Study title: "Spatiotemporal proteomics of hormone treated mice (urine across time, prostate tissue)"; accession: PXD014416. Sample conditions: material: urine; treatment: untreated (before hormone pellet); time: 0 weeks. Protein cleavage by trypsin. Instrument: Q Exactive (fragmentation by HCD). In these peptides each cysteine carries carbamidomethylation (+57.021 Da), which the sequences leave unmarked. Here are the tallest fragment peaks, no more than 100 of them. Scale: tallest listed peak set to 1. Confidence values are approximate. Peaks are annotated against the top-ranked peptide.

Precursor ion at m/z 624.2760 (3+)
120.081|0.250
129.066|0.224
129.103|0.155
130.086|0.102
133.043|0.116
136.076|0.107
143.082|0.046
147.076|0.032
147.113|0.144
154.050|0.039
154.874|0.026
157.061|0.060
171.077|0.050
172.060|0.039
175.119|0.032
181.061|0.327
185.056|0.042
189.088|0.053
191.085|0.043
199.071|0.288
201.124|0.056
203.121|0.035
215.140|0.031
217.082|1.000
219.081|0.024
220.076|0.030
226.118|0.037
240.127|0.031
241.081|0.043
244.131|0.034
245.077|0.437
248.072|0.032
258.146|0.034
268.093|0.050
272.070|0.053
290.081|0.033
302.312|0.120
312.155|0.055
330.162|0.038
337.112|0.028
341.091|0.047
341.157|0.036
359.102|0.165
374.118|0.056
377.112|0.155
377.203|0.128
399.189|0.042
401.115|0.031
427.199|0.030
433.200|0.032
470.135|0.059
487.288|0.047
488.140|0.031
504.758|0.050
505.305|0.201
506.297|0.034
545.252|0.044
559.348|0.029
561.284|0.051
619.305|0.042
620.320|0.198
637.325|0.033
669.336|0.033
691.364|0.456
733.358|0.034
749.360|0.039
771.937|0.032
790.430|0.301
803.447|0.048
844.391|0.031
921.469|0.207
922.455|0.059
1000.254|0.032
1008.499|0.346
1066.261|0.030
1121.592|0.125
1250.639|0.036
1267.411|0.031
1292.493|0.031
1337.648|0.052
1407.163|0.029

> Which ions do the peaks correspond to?
147.113 = y_1 +K, 377.203 = y_3 +TE, 505.305 = y_4 +K, 620.320 = y_5 +D, 691.364 = y_6 +A, 790.430 = y_7 +V, 921.469 = y_8 +M, 1008.499 = y_9 +S, 504.758 = y_9²⁺, 1121.592 = y_10 +L, 1250.639 = y_11 +E, 1337.648 = y_12 +S, 669.336 = y_12²⁺, 749.360 = y_13²⁺ +C, 245.077 = b_2 +DE, 374.118 = b_3 +E, 129.103 = y_1-H2O, 130.086 = y_1-NH3, 258.146 = y_2-H2O, 487.288 = y_4-H2O, 217.082 = a_2, 191.085 = int. SM-CO, 201.124 = int. LS, 219.081 = int. SM, 220.076 = int. CS-CO, 244.131 = int. DK, 248.072 = int. CS, 272.070 = int. EC-H2O, 290.081 = int. EC, 359.102 = int. ECS-H2O, 377.112 = int. ECS, 133.043 = immonium C(cam)

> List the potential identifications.
- DEECSELSMVADKTEK (prob. 90%)

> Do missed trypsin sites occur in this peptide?
1 (after K13).

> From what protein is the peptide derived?
Major urinary protein 11 (Mup11, P04938), residues 80 to 95 (not unique: other genes encoding it, 16).

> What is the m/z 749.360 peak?
The peak at m/z 749.360 is y_13²⁺: the last 13 residues (CSELSMVADKTEK), charge 2+.

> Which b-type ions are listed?
b2 and b3.